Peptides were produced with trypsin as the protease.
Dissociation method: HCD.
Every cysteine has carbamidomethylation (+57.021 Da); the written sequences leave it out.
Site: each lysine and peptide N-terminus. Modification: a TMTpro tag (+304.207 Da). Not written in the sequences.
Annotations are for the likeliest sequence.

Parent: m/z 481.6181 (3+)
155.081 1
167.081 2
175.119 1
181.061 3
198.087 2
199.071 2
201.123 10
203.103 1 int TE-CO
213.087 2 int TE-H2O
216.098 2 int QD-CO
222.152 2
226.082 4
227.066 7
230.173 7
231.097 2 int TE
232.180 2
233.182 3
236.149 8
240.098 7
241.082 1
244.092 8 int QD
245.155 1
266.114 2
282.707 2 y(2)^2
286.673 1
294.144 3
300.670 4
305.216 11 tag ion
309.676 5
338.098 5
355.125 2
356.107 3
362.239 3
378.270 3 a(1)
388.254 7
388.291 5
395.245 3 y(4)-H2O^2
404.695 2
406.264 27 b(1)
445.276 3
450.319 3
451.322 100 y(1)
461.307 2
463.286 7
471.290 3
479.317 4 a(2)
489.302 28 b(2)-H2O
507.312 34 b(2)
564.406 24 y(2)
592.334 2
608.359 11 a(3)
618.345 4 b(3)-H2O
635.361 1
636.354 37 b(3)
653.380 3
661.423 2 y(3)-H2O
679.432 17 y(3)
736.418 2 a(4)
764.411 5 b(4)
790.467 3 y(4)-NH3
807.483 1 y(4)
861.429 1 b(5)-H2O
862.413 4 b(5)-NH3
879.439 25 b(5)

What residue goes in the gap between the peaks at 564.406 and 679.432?
The gap amounts to 115.026; the matching residue is aspartate (D) at residue mass 115.027.

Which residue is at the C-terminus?
K (lysine).

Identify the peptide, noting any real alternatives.
TTEQDLK (prob. 99%)